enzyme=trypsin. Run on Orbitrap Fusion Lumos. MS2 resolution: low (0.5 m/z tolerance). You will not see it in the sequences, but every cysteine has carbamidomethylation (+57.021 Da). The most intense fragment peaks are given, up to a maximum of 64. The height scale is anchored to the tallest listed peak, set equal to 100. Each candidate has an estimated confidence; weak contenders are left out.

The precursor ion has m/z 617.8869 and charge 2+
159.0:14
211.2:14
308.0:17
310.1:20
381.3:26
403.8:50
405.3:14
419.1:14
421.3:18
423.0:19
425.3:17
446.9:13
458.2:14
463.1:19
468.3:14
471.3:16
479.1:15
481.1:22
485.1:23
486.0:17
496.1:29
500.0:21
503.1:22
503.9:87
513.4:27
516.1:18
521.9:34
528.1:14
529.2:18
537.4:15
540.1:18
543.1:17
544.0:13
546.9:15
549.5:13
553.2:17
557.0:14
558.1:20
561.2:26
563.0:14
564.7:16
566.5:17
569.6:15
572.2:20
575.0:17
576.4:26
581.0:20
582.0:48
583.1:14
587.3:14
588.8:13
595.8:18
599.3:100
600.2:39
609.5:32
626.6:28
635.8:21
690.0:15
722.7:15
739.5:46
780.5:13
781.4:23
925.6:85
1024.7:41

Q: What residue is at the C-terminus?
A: R, arginine.

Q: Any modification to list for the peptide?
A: None.

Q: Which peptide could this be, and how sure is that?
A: LPVWLLLQPR
Estimated confidence: 99%

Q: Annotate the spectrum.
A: 159.0 [imm W] | 211.2 [b2] | 310.1 [b3] | 468.3 [a4] | 513.4 [y4] | 626.6 [y5] | 739.5 [y6] | 925.6 [y7] | 1024.7 [y8]

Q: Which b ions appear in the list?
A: b2 and b3.